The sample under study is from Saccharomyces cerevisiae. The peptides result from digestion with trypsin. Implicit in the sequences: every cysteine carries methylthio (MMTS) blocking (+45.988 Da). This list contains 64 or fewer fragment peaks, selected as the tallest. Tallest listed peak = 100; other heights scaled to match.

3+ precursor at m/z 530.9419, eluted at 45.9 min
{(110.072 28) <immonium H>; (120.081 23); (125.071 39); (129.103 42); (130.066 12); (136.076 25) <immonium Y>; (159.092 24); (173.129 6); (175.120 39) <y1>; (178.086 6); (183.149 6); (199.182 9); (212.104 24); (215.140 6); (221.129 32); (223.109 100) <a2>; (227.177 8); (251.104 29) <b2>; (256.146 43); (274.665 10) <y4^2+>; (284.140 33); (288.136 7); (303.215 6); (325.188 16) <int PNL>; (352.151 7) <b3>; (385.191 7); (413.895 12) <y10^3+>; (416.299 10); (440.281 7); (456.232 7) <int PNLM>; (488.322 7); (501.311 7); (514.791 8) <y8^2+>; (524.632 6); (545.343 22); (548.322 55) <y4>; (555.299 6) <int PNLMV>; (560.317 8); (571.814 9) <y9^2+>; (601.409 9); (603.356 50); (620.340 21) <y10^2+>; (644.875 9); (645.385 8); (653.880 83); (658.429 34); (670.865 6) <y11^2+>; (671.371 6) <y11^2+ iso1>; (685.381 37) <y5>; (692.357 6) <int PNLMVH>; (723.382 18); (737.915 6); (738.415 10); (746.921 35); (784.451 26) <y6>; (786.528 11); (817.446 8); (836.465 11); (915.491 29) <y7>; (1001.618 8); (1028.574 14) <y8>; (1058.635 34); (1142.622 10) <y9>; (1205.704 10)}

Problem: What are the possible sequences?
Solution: SYTPNLMVHPYLR, 99%